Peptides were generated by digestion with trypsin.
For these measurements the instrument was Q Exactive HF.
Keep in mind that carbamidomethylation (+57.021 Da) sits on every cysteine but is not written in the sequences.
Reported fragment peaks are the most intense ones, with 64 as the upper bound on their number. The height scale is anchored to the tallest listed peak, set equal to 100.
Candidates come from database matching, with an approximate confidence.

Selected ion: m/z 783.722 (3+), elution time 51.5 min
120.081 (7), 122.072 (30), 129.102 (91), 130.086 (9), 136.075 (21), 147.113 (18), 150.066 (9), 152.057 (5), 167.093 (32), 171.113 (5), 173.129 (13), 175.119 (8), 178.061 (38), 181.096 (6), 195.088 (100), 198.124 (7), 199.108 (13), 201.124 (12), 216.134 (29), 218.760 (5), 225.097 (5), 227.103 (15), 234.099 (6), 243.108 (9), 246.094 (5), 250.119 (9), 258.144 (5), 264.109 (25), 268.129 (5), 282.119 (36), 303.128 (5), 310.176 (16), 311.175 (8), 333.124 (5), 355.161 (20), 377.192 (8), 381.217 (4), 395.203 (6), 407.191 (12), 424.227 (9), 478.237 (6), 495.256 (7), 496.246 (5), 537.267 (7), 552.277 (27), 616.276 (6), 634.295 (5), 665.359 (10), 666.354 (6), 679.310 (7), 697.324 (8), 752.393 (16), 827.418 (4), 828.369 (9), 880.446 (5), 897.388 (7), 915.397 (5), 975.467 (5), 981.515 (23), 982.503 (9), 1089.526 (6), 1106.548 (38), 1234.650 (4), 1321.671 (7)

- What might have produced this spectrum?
  1. GHSLTSNMSISKPEQSIGANYK | 0.99

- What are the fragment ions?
  195.088,b2
129.102,y1-18
1106.548,y10
282.119,b3
167.093,a2
216.134,SK internal
552.277,y5
264.109,b3-18
136.075,imm Y
355.161,PEQ internal
147.113,y1
310.176,y2
752.393,y7
227.103,PE internal
173.129,SL-28 internal
199.108,PE-28 internal
201.124,SL internal
407.191,y3-17
665.359,y6
243.108,GAN internal
130.086,y1-17
828.369,b8
377.192,b4-18
697.324,b7
495.256,y4
897.388,b9-18
1321.671,y12
198.124,SK-18 internal
679.310,b7-18
1089.526,y10-17
395.203,b4
478.237,b5-18
268.129,y5-17^2
303.128,TSN internal
915.397,b9
333.124,SNM internal
258.144,SIG internal
880.446,y8
496.246,b5
225.097,HS internal
171.113,IG internal
1234.650,y11

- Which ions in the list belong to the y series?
  y1, y2, y4, y5, y6, y7, y8, y10, y11 and y12.

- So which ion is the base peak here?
  The ion b2 accounts for m/z 195.088: the first 2 residues (GH), charge 1+.

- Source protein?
  Translocation and assembly module subunit TamA (PMI3390, B4F291, Proteus mirabilis), residues 298 to 319.